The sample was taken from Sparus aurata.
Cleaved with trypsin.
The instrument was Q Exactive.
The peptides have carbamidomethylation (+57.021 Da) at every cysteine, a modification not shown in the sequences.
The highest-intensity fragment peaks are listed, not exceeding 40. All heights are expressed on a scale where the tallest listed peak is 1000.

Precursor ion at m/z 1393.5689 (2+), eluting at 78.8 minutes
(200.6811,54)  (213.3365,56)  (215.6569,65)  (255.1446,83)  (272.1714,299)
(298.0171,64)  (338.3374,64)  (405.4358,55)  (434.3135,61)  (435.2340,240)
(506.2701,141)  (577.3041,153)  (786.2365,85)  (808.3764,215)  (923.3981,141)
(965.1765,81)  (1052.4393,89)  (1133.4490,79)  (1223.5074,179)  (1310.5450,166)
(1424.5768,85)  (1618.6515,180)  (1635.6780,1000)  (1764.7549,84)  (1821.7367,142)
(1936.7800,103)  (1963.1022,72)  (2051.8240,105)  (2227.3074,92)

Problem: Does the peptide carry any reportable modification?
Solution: None.

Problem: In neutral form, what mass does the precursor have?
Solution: M = (m/z − 1.00728) × 2 = 2785.123 Da.

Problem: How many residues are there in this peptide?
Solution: 25 residues long.

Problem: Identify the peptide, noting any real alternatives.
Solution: {"LSEGYWNDGEPNNSGNEDCAAAYPR": "near certain"}

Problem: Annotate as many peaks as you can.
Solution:
ion	m/z
y2-17	255.14
y2	272.17
y3	435.23
y4	506.27
y5	577.30
y7	808.38
y8	923.40
y9	1052.44
b10-18	1133.45
y11	1223.51
y12	1310.55
y13	1424.58
y15-17	1618.65
y15	1635.68
y17	1821.74
y18	1936.78

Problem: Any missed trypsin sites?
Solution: Zero.

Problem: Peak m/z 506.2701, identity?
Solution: m/z 506.2701 is assigned as y4, that is, the last 4 residues (AYPR), charge 1+.